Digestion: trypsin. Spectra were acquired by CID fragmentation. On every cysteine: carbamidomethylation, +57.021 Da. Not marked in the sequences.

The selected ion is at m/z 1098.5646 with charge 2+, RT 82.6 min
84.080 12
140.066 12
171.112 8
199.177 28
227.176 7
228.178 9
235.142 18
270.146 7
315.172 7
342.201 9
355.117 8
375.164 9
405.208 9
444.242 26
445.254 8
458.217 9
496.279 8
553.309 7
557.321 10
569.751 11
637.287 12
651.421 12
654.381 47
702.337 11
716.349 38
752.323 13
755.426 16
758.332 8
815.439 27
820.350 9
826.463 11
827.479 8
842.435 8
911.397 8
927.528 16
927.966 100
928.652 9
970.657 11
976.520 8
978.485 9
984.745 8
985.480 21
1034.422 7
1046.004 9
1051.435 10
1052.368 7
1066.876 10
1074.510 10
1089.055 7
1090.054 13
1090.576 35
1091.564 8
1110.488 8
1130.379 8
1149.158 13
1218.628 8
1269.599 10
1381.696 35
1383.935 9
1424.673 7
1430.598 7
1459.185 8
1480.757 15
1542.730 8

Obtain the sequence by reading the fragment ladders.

Taking the precursor at m/z 1098.5646 with its charge of 2+, we get a neutral mass of 2195.115 Da.

The y series is read from the C-terminus and starts from water plus a proton (19.018):
y ion 444.242: +425.224 = a gap that this step does not resolve
y ion 557.321: +113.079 = L/I
y ion 654.381: +97.060 = P
y ion 755.426: +101.045 = T
y ion 826.463: +71.037 = A
y ion 927.528: +101.065 = T
y ion 1090.576: +163.048 = Y
y ion 1218.628: +128.052 = Q
y ion 1381.696: +163.068 = Y
y ion 1480.757: +99.061 = V
Subtracting the last y ion from MH+: 715.36 = a gap that this step does not resolve

b ions, from the N-terminus, starting at a proton (1.007):
b2 227.176: +226.169 = maybe L/I + L/I
b3 342.201: +115.025 = D
b5 496.279: +154.078 = possibly G + P (order not shown)
b6 553.309: +57.030 = G
b8 815.439: +262.130 = possibly V + Y (order not shown)
b9 978.485: +163.046 = Y
b11 1269.599: +291.114 = possibly Q + Y (order not shown)
b ion 1542.730: +273.131 = possibly C(+57.02) + L/I, or S + W (order not shown)

The complement of y 1480.757 lies 163.06 from b 553.309: Y

Result: <226.169>D<154.078>GYVYQYTATPL<425.224>, incomplete where a mass is shown. Any L could be I.

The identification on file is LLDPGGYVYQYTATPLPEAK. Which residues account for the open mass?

LL accounts for the 226.169 gap (calc. 226.168).
PG accounts for the 154.078 gap (calc. 154.074).
PEAK accounts for the 425.224 gap (calc. 425.227).
Total: 2195.115 Da calculated, 2195.115 Da from the precursor.

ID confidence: almost certain, 99%
Ions assigned: 444.242 y4+ | 557.321 y5+ | 654.381 y6+ | 755.426 y7+ | 826.463 y8+ | 927.528 y9+ | 1090.576 y10+ | 1218.628 y11+ | 1381.696 y12+ | 1480.757 y13+ | 927.966 y17++ | 985.480 y18++ | 227.176 b2+ | 342.201 b3+ | 496.279 b5+ | 553.309 b6+ | 716.349 b7+ | 815.439 b8+ | 978.485 b9+ | 1269.599 b11+ | 1542.730 b14+ | 1424.673 b13-NH3+ | 199.177 a2+ | 1090.054 prec-NH3++ | 270.146 int. ATP | 375.164 int. PGGY | 84.080 K-NH3 immonium